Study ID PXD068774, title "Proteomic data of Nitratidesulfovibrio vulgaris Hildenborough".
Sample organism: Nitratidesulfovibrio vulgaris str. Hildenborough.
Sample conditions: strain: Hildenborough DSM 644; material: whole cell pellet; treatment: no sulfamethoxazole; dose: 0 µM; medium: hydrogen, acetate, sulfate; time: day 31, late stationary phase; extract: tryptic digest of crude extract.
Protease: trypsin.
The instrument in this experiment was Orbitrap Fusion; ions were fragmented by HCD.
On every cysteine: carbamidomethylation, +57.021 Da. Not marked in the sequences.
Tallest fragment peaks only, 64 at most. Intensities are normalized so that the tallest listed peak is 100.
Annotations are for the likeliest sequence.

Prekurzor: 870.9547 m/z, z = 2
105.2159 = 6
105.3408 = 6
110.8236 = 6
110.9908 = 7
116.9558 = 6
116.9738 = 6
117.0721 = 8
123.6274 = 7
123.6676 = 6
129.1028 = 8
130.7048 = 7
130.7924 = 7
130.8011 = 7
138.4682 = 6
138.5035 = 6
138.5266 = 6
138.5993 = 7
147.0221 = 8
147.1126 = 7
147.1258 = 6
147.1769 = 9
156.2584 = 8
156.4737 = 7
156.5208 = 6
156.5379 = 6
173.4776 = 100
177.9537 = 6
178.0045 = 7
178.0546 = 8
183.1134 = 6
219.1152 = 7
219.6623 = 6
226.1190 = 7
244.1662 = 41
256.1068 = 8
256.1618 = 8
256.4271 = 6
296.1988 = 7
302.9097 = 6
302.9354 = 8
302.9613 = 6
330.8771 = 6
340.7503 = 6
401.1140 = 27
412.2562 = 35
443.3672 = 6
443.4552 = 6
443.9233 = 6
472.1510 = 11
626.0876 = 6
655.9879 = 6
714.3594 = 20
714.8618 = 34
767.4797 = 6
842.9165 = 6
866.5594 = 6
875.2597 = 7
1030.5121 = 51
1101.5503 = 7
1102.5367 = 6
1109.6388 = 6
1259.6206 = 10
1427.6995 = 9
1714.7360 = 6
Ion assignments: y10 1030.5121, y11 +A 1101.5503, y13 +GT 1259.6206, y15 +PA 1427.6995, y15^2+ 714.3594, b2-18 183.1134, b3-18 296.1988, y15^2+ isotope 714.8618
Assignment: VTLPAGTAPEAGATEEKV (60%)
Observed mass: 1739.895 Da